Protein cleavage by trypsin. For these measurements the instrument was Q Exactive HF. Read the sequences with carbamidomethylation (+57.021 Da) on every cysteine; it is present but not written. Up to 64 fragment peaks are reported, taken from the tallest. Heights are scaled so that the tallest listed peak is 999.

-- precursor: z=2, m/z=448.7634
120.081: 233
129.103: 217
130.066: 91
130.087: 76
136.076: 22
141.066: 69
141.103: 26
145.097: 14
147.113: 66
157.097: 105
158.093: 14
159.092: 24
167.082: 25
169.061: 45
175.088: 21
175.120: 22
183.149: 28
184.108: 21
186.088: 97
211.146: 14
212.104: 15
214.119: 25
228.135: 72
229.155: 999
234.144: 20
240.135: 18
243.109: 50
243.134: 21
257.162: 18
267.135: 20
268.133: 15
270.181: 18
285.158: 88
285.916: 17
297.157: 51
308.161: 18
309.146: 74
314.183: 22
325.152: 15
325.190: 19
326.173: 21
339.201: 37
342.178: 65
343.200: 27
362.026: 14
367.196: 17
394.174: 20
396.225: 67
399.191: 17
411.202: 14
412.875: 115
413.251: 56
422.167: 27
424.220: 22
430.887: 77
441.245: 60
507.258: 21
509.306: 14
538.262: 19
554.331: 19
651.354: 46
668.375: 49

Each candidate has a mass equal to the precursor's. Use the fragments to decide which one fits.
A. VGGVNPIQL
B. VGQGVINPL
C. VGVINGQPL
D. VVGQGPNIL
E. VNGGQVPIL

VGQGVINPL, choice B. Looking at matched b and y ions, we get 2 for A, 8 for B, 3 for C, 1 for D and 1 for E.

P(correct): 0.99
Peaks accounted for:
mz,ion
229.155,y2
343.200,y3
157.097,b2
285.158,b3
342.178,b4
441.245,b5
554.331,b6
668.375,b7
211.146,y2-H2O
325.190,y3-H2O
326.173,y3-NH3
268.133,b3-NH3
325.152,b4-NH3
424.220,b5-NH3
651.354,b7-NH3
129.103,a2
257.162,a3
314.183,a4
413.251,a5
158.093,int GQ-CO
184.108,int NP-CO
186.088,int GQ
212.104,int NP
228.135,int IN
243.109,int GQG
270.181,int GVI